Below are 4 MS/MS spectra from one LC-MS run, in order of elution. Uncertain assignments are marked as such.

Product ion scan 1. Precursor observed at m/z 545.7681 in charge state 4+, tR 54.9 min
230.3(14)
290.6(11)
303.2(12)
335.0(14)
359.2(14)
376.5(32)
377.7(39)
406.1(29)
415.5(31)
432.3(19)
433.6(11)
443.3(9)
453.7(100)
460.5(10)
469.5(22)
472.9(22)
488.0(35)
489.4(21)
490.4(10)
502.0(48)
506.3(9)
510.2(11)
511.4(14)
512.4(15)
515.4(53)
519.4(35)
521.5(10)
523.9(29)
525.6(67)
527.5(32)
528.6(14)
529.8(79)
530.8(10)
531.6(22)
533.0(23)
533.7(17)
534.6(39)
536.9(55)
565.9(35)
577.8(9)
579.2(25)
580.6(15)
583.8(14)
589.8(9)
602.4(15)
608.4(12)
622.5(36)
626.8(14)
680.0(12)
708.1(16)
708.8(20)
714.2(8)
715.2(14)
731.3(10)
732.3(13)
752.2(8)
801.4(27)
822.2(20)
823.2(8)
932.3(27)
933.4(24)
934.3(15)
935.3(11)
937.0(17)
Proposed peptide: [TMT6plex]-NVHGDIHAGLN[Deamidated]GWM[Oxidation]EQR
Posterior probability: 98%
Alternatives: none in contention
Share of listed intensity explained: 39%
Cleavages seen: 10 of 16
Neutral mass: 2179.043 Da
Ions assigned:
m/z 303.2: y2
m/z 432.3: y3
m/z 579.2: y4
m/z 822.2: y6
m/z 525.6: y8^2+
m/z 589.8: y10^2+
m/z 715.2: y12^2+
m/z 515.4: y13^3+
m/z 443.3: b2
m/z 502.0: b7^2+
m/z 565.9: b9^2+
m/z 377.7: b9^3+
m/z 622.5: b10^2+
m/z 680.0: b11^2+
m/z 453.7: b11^3+
m/z 415.5: b10^3+ or a2
m/z 534.6: y14^3+ or b13^3+
m/z 823.2: y6 iso1

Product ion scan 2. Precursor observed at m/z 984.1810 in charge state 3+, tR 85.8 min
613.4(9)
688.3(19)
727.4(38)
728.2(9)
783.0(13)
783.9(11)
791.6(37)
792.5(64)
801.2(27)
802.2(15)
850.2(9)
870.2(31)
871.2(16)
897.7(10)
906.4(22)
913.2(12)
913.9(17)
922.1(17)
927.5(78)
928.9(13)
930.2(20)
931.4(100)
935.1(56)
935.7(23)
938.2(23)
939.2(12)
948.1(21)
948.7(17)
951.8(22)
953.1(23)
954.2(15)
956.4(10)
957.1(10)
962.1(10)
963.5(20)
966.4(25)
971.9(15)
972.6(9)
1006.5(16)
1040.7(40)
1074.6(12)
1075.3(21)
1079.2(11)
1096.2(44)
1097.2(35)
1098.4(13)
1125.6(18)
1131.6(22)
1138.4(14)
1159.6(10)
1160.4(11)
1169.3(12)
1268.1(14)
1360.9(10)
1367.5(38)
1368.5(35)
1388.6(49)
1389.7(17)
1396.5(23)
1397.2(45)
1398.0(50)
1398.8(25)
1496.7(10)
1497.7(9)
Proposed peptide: [TMT6plex]-GQC[Carbamidomethyl]IIHAENDEK[TMT6plex]PEGLSPNLNR isolated at M+1
Posterior probability: 99%
Alternatives: none in contention
Share of listed intensity explained: 45%
Cleavages seen: 12 of 21
Neutral mass: 2949.521 Da (M+1 peak)
Ions assigned:
m/z 870.2: y8
m/z 1096.2: y10
m/z 727.4: y11^2+
m/z 791.6: y12^2+
m/z 906.4: y14^2+
m/z 1006.5: y16^2+
m/z 1075.3: y17^2+
m/z 1131.6: y18^2+
m/z 1268.1: y20^2+
m/z 688.3: b4
m/z 801.2: b5
m/z 938.2: b6
m/z 1138.4: b8
m/z 1367.5: b10
m/z 927.5: b12^2+
m/z 1040.7: b14^2+
m/z 1125.6: b16^2+
m/z 1169.3: b17^2+
m/z 1388.6: b21^2+
m/z 802.2: b5 iso1
m/z 871.2: y8 iso1
m/z 939.2: b6 iso1
m/z 1097.2: y10 iso1
m/z 1368.5: b10 iso1

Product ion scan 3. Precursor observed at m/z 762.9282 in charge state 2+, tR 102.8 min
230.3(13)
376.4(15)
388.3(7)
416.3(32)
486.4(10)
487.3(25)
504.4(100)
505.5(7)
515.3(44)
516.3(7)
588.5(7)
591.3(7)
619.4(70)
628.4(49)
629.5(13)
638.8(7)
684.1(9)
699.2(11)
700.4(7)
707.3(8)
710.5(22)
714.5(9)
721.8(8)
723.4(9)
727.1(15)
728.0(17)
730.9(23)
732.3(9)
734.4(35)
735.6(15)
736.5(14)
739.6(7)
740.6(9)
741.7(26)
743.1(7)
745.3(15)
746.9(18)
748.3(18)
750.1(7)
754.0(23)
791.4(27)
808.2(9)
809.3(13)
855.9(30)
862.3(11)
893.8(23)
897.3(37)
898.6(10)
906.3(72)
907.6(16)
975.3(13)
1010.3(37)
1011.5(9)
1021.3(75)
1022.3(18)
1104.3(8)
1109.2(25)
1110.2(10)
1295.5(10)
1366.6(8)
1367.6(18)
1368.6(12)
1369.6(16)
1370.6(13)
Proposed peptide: [TMT6plex]-WVIYN[Deamidated]DQK[TMT6plex]
Posterior probability: 99%
Alternatives: none in contention
Share of listed intensity explained: 54%
Cleavages seen: 7 of 7
Neutral mass: 1523.842 Da
Ions assigned:
m/z 376.4: y1
m/z 504.4: y2
m/z 619.4: y3
m/z 734.4: y4
m/z 897.3: y5
m/z 1010.3: y6
m/z 416.3: b1
m/z 515.3: b2
m/z 628.4: b3
m/z 791.4: b4
m/z 906.3: b5
m/z 1021.3: b6
m/z 388.3: a1
m/z 487.3: a2
m/z 754.0: parent-18^2+
m/z 505.5: y2 iso1
m/z 516.3: b2 iso1
m/z 629.5: b3 iso1
m/z 1022.3: b6 iso1

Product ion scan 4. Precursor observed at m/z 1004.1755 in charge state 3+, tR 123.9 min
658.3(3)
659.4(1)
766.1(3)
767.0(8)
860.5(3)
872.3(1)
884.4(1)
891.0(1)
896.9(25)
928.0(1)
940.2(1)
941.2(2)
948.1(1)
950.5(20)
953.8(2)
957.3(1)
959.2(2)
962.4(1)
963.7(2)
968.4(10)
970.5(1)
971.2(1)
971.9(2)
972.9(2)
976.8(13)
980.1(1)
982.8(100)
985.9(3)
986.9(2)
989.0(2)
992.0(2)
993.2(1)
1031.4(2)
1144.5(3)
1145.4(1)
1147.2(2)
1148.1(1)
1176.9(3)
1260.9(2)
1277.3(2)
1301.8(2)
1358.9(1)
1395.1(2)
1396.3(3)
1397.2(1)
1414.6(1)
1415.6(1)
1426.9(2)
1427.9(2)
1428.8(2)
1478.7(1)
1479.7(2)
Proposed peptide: [TMT6plex]-NLSNPEM[Oxidation]TSGSDK[TMT6plex]INYTYMLTR isolated at M+1
Posterior probability: 50%
Alternatives: none in contention
Neutral mass: 3009.505 Da (M+1 peak)
Ions assigned:
m/z 1176.9: y18^2+
m/z 658.3: b4
m/z 659.4: b4 iso1

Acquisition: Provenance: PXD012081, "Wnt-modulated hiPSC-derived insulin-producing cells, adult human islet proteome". Species of origin: Homo sapiens. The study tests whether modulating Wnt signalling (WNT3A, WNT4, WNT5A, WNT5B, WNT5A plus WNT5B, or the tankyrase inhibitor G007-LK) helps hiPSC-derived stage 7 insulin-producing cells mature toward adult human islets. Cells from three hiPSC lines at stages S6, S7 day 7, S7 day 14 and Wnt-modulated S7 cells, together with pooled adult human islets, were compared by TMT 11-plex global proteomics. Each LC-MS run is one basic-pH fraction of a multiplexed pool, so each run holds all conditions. Sample details: run type: fraction series; material: hiPSC-derived pancreatic endocrine cells and adult pancreatic islets (mixed in TMT pool); extract: basic pH reversed-phase peptide fraction. Proteolysis was carried out with trypsin. Data were collected with CID fragmentation on Orbitrap Fusion. Expect fragment mass errors of up to 0.5 m/z.